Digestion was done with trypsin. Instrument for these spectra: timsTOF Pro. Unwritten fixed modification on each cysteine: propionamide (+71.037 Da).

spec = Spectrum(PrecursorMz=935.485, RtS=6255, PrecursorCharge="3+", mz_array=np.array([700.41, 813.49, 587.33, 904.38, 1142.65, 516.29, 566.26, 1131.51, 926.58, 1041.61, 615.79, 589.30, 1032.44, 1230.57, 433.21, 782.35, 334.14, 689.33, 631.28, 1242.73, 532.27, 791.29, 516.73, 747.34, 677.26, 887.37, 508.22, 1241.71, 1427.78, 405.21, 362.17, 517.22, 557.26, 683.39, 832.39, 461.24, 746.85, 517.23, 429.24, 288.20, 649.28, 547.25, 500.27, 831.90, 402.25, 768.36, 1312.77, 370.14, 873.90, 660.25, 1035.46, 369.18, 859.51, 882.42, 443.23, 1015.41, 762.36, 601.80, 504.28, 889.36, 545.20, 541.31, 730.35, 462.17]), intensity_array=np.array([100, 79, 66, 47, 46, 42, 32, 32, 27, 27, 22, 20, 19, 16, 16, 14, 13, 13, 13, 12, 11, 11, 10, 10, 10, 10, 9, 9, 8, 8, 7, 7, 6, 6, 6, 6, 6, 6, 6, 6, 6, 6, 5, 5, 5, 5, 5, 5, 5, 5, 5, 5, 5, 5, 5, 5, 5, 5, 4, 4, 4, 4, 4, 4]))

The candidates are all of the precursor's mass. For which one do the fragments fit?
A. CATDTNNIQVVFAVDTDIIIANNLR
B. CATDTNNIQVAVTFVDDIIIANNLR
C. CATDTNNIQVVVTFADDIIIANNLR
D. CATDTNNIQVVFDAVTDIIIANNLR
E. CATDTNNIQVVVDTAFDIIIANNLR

(D)
b and y ions matched in the spectrum: 16 for A, 13 for B, 14 for C, 18 for D and 14 for E.

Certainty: 0.99
Peaks accounted for: 700.41 is y6; 813.49 is y7; 587.33 is y5; 904.38 is b8; 1142.65 is y10; 516.29 is y4; 1131.51 is b10; 926.58 is y8; 1041.61 is y9; 1032.44 is b9; 1230.57 is b11; 433.21 is VFDA internal; 334.14 is FDA internal; 791.29 is b7; 677.26 is b6; 887.37 is b8-NH3; 1241.71 is y11; 1427.78 is y13; 362.17 is VFD internal; 683.39 is y6-NH3; 429.24 is VTDI internal; 288.20 is y2; 402.25 is y3; 1312.77 is y12; 443.23 is TNNI internal; 1015.41 is b9-NH3; 545.20 is b5-H2O